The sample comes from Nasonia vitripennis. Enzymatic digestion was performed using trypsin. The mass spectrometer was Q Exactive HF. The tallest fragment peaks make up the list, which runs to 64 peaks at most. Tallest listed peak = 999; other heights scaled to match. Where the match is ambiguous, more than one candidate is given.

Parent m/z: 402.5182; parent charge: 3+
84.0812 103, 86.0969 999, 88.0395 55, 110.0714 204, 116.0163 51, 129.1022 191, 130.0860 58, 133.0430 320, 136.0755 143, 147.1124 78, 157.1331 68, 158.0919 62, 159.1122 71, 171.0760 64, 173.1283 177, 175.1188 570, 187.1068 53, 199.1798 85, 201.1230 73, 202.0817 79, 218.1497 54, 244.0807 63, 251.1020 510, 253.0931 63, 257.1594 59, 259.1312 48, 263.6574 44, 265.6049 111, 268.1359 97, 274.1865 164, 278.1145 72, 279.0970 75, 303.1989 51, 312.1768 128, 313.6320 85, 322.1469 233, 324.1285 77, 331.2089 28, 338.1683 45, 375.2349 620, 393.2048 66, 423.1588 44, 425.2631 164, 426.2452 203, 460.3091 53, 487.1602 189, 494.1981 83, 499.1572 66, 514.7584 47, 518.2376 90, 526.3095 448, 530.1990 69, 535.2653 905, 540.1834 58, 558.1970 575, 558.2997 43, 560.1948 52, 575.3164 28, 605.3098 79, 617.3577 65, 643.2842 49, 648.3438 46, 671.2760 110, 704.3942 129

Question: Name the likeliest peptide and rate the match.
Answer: SM[Oxidation]HDALC[Carbamidomethyl]TVR
Chance of being right: 0.99

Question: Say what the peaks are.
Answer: 86.0969 [L/I immonium]; 88.0395 [D immonium]; 110.0714 [H immonium]; 133.0430 [C(cam) immonium]; 158.0919 [y1-NH3]; 171.0760 [b2-CH4SO]; 173.1283 [internal TV-CO]; 175.1188 [y1]; 201.1230 [internal TV]; 244.0807 [b4²⁺]; 253.0931 [internal HD]; 257.1594 [y2-NH3]; 259.1312 [y4-H2O²⁺]; 268.1359 [y4²⁺]; 274.1865 [y2]; 324.1285 [internal HDA]; 375.2349 [y3]; 423.1588 [b4-CH4SO]; 487.1602 [b4]; 494.1981 [b5-CH4SO]; 518.2376 [y4-NH3]; 530.1990 [a5]; 535.2653 [y4]; 540.1834 [b5-H2O]; 558.1970 [b5]; 643.2842 [a6]; 648.3438 [y5]; 671.2760 [b6]

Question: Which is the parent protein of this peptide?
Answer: T-complex protein 1 subunit epsilon (100115898, A0A7M7G6V9), residues 402 to 411.

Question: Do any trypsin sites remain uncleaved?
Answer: No, none.

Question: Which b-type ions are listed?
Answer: b4, b5 and b6.